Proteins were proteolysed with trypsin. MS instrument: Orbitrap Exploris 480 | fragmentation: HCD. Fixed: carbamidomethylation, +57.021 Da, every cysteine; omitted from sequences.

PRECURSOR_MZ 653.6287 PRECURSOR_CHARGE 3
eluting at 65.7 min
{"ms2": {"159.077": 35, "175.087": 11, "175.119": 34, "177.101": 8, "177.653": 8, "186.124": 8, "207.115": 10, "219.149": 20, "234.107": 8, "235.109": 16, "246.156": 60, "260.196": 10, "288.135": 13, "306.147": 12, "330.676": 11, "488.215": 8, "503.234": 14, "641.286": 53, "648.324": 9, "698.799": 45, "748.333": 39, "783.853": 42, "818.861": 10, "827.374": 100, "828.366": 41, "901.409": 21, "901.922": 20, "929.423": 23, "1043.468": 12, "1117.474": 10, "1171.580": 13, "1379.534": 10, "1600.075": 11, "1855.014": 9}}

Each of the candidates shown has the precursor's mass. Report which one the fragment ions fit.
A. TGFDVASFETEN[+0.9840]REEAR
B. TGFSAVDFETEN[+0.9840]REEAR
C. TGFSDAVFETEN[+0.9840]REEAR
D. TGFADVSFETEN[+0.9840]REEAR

B fits best. The b and y ions that match come to 9 for A, 12 for B, 10 for C and 9 for D.

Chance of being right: 0.95
Peak labels: 175.119 y1, 246.156 y2, 330.676 y5^2+, 503.234 y8^2+, 641.286 y10^2+, 698.799 y11^2+, 748.333 y12^2+, 783.853 y13^2+, 827.374 y14^2+, 929.423 y16^2+, 159.077 b2, 306.147 b3, 1117.474 y9-NH3, 818.861 y14-NH3^2+, 288.135 b3-H2O, 207.115 internal FS-CO, 235.109 internal FS